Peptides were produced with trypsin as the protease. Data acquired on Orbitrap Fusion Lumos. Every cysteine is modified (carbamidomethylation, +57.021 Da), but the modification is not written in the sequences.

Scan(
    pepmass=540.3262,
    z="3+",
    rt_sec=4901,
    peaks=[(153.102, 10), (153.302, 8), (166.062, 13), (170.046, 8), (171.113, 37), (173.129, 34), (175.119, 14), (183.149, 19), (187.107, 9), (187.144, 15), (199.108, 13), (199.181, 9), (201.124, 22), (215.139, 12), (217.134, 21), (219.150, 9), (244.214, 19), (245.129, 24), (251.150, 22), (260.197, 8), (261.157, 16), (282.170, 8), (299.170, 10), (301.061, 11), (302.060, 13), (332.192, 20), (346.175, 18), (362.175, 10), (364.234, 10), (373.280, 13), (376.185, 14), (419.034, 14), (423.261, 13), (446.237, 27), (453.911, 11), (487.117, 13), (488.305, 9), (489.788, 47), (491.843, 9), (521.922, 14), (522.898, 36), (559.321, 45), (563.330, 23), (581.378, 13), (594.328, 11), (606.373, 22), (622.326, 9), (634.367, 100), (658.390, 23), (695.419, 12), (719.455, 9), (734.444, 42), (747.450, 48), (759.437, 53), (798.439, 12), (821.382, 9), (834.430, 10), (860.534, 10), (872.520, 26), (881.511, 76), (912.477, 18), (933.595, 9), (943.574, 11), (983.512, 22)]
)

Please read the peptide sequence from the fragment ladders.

Charge 3+ and m/z 540.3262 put the neutral mass of the precursor at 1617.957 Da.

y-ion ladder, read starting at the C-terminus, from H2O plus a proton (19.018):
y2 261.157: +242.139 = a mass that would fit E + L/I, or K + N
y3 332.192: +71.035 = A
y4 446.237: +114.045 = N
y5 559.321: +113.084 = L/I
y6 658.390: +99.069 = V
y7 759.437: +101.047 = T
y8 872.520: +113.083 = L/I
Gap between the last y ion and the whole peptide (MH+): 746.44 = a gap (residues unknown)

The b series goes from the N-terminus, and its starting value is a proton (1.007):
b2 251.150: +250.143 = a mass that would fit H + L/I
b3 364.234: +113.084 = L/I
b5 563.330: +199.096 = a mass that would fit A + Q
b6 634.367: +71.037 = A
b7 747.450: +113.083 = L/I
b8 860.534: +113.084 = L/I

Together the steps give <gap 250.143>L<gap 199.096>ALLTVLNA<gap 242.139>, with each open stretch written as its mass. L stands for leucine or isoleucine, which have the same mass.

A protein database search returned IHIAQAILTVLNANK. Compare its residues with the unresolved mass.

250.143 = IH (calculated 250.143)
199.096 = AQ (calculated 199.096)
242.139 = NK (calculated 242.138)
Total: 1617.957 Da calculated, 1617.957 Da from the precursor.

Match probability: 0.99
Ions assigned:
634.367: b6
759.437: y7
747.450: b7
559.321: y5
446.237: y4
872.520: y8
658.390: y6
563.330: b5
251.150: b2
606.373: a6
332.192: y3
261.157: y2
943.574: b9-H2O
364.234: b3
860.534: b8
299.170: int LNA
719.455: a7
282.170: b5++